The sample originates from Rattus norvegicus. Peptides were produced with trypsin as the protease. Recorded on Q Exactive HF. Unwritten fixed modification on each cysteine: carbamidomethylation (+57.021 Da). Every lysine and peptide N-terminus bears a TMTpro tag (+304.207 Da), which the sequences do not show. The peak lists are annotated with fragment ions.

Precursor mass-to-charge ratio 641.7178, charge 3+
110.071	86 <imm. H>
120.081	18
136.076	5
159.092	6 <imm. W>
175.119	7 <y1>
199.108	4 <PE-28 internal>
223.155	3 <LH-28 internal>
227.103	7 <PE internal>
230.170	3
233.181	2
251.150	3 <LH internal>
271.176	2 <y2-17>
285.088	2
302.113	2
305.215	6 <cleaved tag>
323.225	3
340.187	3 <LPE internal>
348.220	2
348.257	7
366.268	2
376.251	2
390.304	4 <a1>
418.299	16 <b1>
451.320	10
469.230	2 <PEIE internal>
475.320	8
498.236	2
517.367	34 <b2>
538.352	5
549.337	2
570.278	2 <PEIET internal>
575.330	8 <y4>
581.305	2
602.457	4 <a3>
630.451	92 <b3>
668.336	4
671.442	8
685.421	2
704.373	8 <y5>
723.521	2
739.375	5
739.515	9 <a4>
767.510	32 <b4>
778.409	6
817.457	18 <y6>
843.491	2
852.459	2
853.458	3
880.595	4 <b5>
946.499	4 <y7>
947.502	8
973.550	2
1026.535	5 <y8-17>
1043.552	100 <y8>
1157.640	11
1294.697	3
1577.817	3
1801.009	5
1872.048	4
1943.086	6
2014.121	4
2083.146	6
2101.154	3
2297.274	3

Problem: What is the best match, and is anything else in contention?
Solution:
1. IVLHLPEIETWLR 0.99

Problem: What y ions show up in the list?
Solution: y1, y4, y5, y6, y7 and y8.

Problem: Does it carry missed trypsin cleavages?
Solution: None present.

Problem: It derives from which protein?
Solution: A-kinase anchor protein 6 (Akap6, Q9WVC7), residues 68 to 80.

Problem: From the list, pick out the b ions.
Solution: b1, b2, b3, b4 and b5.